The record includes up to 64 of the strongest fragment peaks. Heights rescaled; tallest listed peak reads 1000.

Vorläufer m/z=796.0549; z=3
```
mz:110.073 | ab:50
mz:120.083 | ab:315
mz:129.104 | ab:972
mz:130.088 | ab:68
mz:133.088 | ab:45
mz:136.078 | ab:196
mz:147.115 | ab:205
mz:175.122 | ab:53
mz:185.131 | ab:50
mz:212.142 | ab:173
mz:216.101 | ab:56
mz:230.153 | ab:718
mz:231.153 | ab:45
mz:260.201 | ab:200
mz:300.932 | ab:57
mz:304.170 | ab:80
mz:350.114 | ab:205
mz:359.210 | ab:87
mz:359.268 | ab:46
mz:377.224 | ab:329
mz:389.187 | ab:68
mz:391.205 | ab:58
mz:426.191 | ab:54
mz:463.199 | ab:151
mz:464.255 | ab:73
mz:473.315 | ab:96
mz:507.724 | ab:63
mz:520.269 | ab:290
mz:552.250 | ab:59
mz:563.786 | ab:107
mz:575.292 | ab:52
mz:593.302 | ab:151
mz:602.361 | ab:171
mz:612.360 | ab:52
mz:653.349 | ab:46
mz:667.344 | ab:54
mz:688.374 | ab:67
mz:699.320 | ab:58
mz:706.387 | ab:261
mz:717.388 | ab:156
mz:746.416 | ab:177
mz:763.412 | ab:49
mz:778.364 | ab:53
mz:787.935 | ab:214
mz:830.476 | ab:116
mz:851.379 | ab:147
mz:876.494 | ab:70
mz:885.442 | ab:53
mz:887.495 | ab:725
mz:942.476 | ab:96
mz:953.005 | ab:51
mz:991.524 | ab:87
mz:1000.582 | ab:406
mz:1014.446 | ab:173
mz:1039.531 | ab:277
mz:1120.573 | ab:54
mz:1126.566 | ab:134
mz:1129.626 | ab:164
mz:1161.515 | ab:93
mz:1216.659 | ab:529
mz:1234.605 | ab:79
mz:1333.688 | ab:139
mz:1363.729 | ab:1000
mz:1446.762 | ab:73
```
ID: DN[-17.0265]HIPYQYFVSPGGTDAGTVHK - 40%
Precursor neutral mass: 2385.143 Da
Annotated peaks: 129.104 = y1-H2O | 120.083 = imm(F) | 520.269 = y11++ | 1039.531 = y11 | 147.115 = y1 | 350.114 = b3 | 136.078 = imm(Y) | 1014.446 = b8 | 463.199 = b4 | 851.379 = b7 | 1126.566 = y12 | 563.786 = y12++ | 942.476 = y10 | 1161.515 = b9 | 130.088 = y1-NH3 | 389.187 = PYQ internal | 507.724 = b8++ | 552.250 = PYQY internal | 699.320 = PYQYF internal | 216.101 = GGT internal | 426.191 = b7++ | 612.360 = y6 | 110.073 = imm(H)

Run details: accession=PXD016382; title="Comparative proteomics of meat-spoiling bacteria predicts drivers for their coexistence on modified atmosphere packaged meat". Conditions of this sample: material: bacterial cells; medium: meat simulation medium; time: exponential growth phase. Proteolysis: trypsin. Instrument: Q Exactive HF-X (fragmentation by HCD).